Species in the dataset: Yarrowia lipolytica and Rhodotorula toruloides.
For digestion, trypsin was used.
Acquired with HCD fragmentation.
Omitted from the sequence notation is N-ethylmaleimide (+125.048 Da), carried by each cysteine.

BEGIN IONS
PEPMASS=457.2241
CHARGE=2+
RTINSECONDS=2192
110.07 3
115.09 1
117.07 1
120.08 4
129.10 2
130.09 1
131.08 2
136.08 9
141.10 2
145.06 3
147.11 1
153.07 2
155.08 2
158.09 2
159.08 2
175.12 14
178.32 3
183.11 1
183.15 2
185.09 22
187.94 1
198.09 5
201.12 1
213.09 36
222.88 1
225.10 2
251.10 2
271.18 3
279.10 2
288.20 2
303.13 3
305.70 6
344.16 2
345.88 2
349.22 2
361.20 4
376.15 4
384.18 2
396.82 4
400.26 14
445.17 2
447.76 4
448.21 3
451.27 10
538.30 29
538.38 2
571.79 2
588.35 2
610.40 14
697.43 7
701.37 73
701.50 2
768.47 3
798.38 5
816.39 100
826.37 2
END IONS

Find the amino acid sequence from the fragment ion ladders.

The neutral mass calculated from the precursor m/z 457.2241 and charge 2+ is 912.434 Da.

Series: y; read from: C-terminus; start: water plus a proton (19.018):
y1 175.12: +156.10 = R
y2 288.20: +113.08 = L/I
y3 451.27: +163.07 = Y
y4 538.30: +87.03 = S
y5 701.37: +163.07 = Y
y6 816.39: +115.02 = D
Whole peptide (MH+) minus the last y ion: 97.05 = P

b-ion series, N-terminus onward, starting at 1.007 (a proton):
b2 213.09: +212.08 = a gap that fits D + P (order open)
b3 376.15: +163.06 = Y

The peptide PDYSYLR is the match, with a theoretical mass of 912.434 Da. Caveat: nothing in these steps tells L from I.

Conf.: 99%
Interpreted peaks:
| m/z | ion |
|---|---|
| 136.08 | imm Y |
| 158.09 | y1-17 |
| 175.12 | y1 |
| 185.09 | a2 |
| 213.09 | b2 |
| 271.18 | y2-17 |
| 288.20 | y2 |
| 376.15 | b3 |
| 445.17 | b4-18 |
| 448.21 | parent-18^2 |
| 451.27 | y3 |
| 538.30 | y4 |
| 701.37 | y5 |
| 798.38 | y6-18 |
| 816.39 | y6 |